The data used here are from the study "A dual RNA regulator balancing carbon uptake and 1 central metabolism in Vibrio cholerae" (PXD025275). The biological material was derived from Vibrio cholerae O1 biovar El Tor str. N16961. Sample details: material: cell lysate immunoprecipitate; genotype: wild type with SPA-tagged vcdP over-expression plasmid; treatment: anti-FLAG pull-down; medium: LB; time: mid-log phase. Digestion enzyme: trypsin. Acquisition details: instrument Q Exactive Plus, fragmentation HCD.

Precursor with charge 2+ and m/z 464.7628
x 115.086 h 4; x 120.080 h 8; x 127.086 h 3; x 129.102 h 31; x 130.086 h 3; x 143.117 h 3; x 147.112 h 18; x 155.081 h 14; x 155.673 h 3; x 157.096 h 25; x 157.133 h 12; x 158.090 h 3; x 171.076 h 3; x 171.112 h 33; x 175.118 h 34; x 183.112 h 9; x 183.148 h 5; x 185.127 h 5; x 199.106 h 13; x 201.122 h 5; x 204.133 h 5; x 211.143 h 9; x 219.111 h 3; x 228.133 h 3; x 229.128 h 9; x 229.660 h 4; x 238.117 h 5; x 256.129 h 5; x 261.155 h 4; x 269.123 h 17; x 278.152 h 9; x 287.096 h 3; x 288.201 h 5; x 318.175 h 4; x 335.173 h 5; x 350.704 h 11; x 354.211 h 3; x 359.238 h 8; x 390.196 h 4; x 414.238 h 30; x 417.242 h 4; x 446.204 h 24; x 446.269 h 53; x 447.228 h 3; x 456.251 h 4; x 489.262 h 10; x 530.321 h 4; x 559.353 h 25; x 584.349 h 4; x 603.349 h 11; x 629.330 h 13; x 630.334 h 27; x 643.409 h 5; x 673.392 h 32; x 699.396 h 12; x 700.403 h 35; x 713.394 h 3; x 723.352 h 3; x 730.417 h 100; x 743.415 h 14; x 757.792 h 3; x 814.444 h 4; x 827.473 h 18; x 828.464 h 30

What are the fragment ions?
{"175.118": "y_1", "288.201": "y_2", "359.238": "y_3", "446.269": "y_4", "559.353": "y_5", "673.392": "y_6", "730.417": "y_7", "827.473": "y_8", "414.238": "y_8++", "199.106": "b_2", "256.129": "b_3", "158.090": "y_1-NH3", "713.394": "y_7-NH3", "238.117": "b_3-H2O", "171.112": "a_2", "228.133": "a_3", "456.251": "precursor-NH3++", "127.086": "int(PG-CO)", "155.081": "int(PG)", "157.133": "int(AI-CO)", "183.112": "int(IS-H2O)", "185.127": "int(AI)", "201.122": "int(IS)", "269.123": "int(PGN)"}

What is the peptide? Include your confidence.
* TPGNISAIR - 99%

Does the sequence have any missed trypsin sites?
The peptide contains none.

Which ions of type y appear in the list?
y1, y2, y3, y4, y5, y6, y7 and y8.